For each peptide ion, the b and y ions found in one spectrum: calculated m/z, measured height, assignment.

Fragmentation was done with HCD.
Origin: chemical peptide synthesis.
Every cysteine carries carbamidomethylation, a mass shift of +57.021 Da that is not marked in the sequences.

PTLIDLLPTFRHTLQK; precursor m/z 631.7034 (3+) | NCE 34
147.11[13] <y1+>; 199.11[36] <b2+>; 275.17[9] <y2+>;
312.19[21] <b3+>; 388.26[4] <y3+>; 489.30[4] <y4+>;
515.79[1] <y8++>; 540.30[9] <b5+>; 564.32[54] <y9++>;
620.86[17] <y10++>; 626.36[4] <y5+>; 653.39[6] <b6+>;
677.40[14] <y11++>; 702.90[1] <b12++>; 734.92[37] <y12++>;
753.43[3] <b13++>; 782.46[5] <y6+>; 791.46[30] <y13++>;
848.00[24] <y14++>; 898.53[19] <y15++>; 929.53[3] <y7+>;
1030.58[6] <y8+>; 1127.63[100] <y9+>; 1240.72[10] <y10+>;
1353.80[3] <y11+>; 1468.83[5] <y12+>; 1581.91[1] <y13+>

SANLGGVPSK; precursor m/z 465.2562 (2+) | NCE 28
147.11[4] <y1+>; 159.08[23] <b2+>; 234.14[6] <y2+>;
273.12[32] <b3+>; 329.20[2] <y7++>; 331.20[76] <y3+>;
386.20[7] <b4+>; 430.27[3] <y4+>; 443.22[1] <b5+>;
487.29[13] <y5+>; 500.25[1] <b6+>; 544.31[100] <y6+>;
599.31[1] <b7+>; 657.39[26] <y7+>; 771.44[31] <y8+>;
783.40[1] <b9+>; 842.47[2] <y9+>

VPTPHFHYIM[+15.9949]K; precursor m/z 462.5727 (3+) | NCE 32
147.11[16] <y1+>; 197.13[9] <b2+>; 285.65[1] <y4++>;
294.15[31] <y2+>; 298.18[2] <b3+>; 354.18[6] <y5++>;
407.23[13] <y3+>; 408.71[1] <b7++>; 427.72[5] <y6++>;
490.24[1] <b8++>; 496.24[53] <y7++>; 532.29[2] <b5+>;
544.77[100] <y8++>; 546.78[1] <b9++>; 570.30[16] <y4+>;
595.29[12] <y9++>; 620.30[2] <b10++>; 643.82[7] <y10++>;
707.35[19] <y5+>; 854.42[21] <y6+>; 979.48[1] <b8+>;
991.48[7] <y7+>; 1088.53[9] <y8+>; 1189.58[1] <y9+>

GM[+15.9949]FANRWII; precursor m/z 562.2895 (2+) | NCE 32
132.10[31] <y1+>; 205.06[40] <b2+>; 245.19[14] <y2+>;
352.13[10] <b3+>; 693.31[18] <b6+>; 701.41[32] <y5+>;
772.45[33] <y6+>; 879.39[32] <b7+>; 919.51[100] <y7+>;
992.48[18] <b8+>

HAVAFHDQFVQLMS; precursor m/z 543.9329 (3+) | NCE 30
106.05[8] <y1+>; 209.10[12] <b2+>; 237.09[11] <y2+>;
308.17[3] <b3+>; 379.21[1] <b4+>; 389.69[3] <b7++>;
453.71[25] <b8++>; 526.28[3] <b5+>; 527.25[70] <b9++>;
576.78[66] <b10++>; 640.81[100] <b11++>; 697.35[12] <b12++>;
778.36[4] <b7+>; 906.42[4] <b8+>; 1053.49[3] <b9+>;
1152.56[7] <b10+>

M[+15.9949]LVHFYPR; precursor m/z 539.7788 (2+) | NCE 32
175.12[6] <y1+>; 261.13[27] <b2+>; 272.17[15] <y2+>;
360.18[83] <y5++>; 409.72[27] <y6++>; 435.24[25] <y3+>;
466.26[7] <y7++>; 497.25[8] <b4+>; 582.30[66] <y4+>;
644.32[4] <b5+>; 719.36[100] <y5+>; 807.39[4] <b6+>;
818.43[48] <y6+>; 931.51[8] <y7+>

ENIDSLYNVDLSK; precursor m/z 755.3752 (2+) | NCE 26
147.11[5] <y1+>; 234.14[16] <y2+>; 244.09[64] <b2+>;
347.23[10] <y3+>; 357.18[11] <b3+>; 462.26[29] <y4+>;
472.20[5] <b4+>; 519.78[1] <y9++>; 559.24[6] <b5+>;
561.32[12] <y5+>; 577.29[1] <y10++>; 633.83[4] <y11++>;
672.32[7] <b6+>; 675.37[43] <y6+>; 690.85[1] <y12++>;
835.38[3] <b7+>; 838.43[100] <y7+>; 949.43[1] <b8+>;
951.51[33] <y8+>; 1038.55[57] <y9+>; 1048.49[3] <b9+>;
1153.57[91] <y10+>; 1163.52[2] <b10+>; 1266.66[28] <y11+>;
1276.61[1] <b11+>; 1363.64[1] <b12+>; 1380.70[1] <y12+>

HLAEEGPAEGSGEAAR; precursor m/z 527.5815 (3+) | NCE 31
175.12[14] <y1+>; 226.12[15] <b4++>; 246.16[6] <y2+>;
251.15[14] <b2+>; 290.64[3] <b5++>; 295.65[5] <y6++>;
317.19[19] <y3+>; 319.15[6] <b6++>; 322.19[5] <b3+>;
367.68[35] <b7++>; 403.20[6] <b8++>; 424.20[3] <y9++>;
446.24[14] <y4+>; 451.23[14] <b4+>; 467.72[5] <b9++>;
472.73[14] <y10++>; 496.23[5] <b10++>; 503.26[37] <y5+>;
580.27[11] <b5+>; 590.29[29] <y6+>; 630.28[5] <y13++>;
637.29[100] <b6+>; 647.31[95] <y7+>; 776.35[34] <y8+>;
805.38[35] <b8+>; 847.39[16] <y9+>

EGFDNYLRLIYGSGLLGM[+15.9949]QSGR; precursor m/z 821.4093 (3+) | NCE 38
175.12[21] <y1+>; 187.07[23] <b2+>; 232.14[12] <y2+>;
297.64[3] <y5++>; 319.17[16] <y3+>; 382.69[9] <y7++>;
447.23[26] <y4+>; 449.17[3] <b4+>; 498.23[15] <b8++>;
554.77[10] <b9++>; 594.27[15] <y5+>; 651.29[100] <y6+>;
764.37[47] <y7+>; 812.44[7] <y15++>; 877.46[6] <y8+>;
934.48[15] <y9+>; 995.46[29] <b8+>; 1007.53[6] <y18++>;
1021.51[9] <y10+>; 1078.53[15] <y11+>; 1108.54[28] <b9+>;
1221.63[23] <b10+>; 1241.59[13] <y12+>; 1441.71[4] <b12+>;
1585.76[10] <b14+>

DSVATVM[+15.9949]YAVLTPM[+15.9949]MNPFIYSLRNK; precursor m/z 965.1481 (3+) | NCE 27
147.11[14] <y1+>; 203.07[9] <b2+>; 261.16[20] <y2+>;
302.13[58] <b3+>; 373.17[32] <b4+>; 474.22[34] <b5+>;
617.37[17] <y5+>; 780.44[35] <y6+>; 813.91[100] <y13++>;
864.43[72] <y14++>; 893.52[18] <y7+>; 920.98[75] <y15++>;
970.51[29] <y16++>; 1006.03[62] <y17++>; 1087.56[21] <y18++>;
1137.64[43] <y9+>; 1161.08[57] <y19++>; 1210.61[20] <y20++>;
1251.68[16] <y10+>; 1261.14[47] <y21++>; 1296.65[38] <y22++>;
1626.81[24] <y13+>; 1727.86[23] <y14+>

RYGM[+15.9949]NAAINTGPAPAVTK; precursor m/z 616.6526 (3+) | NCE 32
147.11[5] <y1+>; 248.16[10] <y2+>; 258.16[2] <y5++>;
319.64[15] <b5++>; 342.21[18] <y7++>; 347.23[6] <y3+>;
355.16[43] <b6++>; 370.72[3] <y8++>; 390.68[12] <b7++>;
515.32[61] <y5+>; 524.23[7] <b4+>; 554.76[5] <b10++>;
586.36[10] <y6+>; 638.27[34] <b5+>; 683.41[65] <y7+>;
709.31[31] <b6+>; 740.43[51] <y8+>; 780.35[100] <b7+>;
841.48[23] <y9+>; 893.43[37] <b8+>; 955.52[32] <y10+>;
1007.47[13] <b9+>; 1068.60[6] <y11+>; 1165.54[3] <b11+>

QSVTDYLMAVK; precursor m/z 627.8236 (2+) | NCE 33
147.11[63] <y1+>; 216.10[29] <b2+>; 246.18[43] <y2+>;
315.17[13] <b3+>; 317.22[50] <y3+>; 448.26[48] <y4+>;
470.74[4] <y8++>; 531.24[1] <b5+>; 561.34[39] <y5+>;
694.30[2] <b6+>; 724.41[67] <y6+>; 807.39[2] <b7+>;
839.43[67] <y7+>; 940.48[100] <y8+>; 1039.55[33] <y9+>;
1126.58[15] <y10+>